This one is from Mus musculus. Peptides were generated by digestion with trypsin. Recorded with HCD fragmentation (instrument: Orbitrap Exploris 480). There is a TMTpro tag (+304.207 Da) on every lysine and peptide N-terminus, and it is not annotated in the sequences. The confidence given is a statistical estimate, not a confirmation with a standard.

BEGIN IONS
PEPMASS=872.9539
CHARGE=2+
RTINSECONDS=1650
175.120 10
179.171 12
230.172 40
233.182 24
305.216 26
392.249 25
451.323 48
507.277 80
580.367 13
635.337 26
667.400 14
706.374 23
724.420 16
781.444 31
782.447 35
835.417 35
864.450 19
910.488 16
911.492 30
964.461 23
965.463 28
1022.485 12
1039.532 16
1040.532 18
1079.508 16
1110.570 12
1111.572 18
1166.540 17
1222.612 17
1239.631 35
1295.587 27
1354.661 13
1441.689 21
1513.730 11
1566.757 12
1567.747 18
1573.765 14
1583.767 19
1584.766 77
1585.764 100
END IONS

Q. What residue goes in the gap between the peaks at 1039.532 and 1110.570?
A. Delta = 71.038; match: alanine (A) (residue mass 71.037).

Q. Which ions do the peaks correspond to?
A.
mz,ion
451.323,y(1)
580.367,y(2)
667.400,y(3)
724.420,y(4)
781.444,y(5)
910.488,y(6)
1039.532,y(7)
1110.570,y(8)
392.249,b(1)
507.277,b(2)
635.337,b(3)
706.374,b(4)
835.417,b(5)
964.461,b(6)
305.216,whole tag
965.463,b(6) 13C
1040.532,y(7) 13C

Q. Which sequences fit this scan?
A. SDQAEEGGSEK (confidence 99%)

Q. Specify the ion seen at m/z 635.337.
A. The identity of the m/z 635.337 peak is b(3): the first 3 residues (SDQ), charge 1+.

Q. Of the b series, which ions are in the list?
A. b1, b2, b3, b4, b5 and b6.

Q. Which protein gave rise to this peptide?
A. Neurofilament medium polypeptide (Nefm, P08553), residues 537 to 547.

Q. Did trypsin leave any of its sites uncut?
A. No missed cleavages.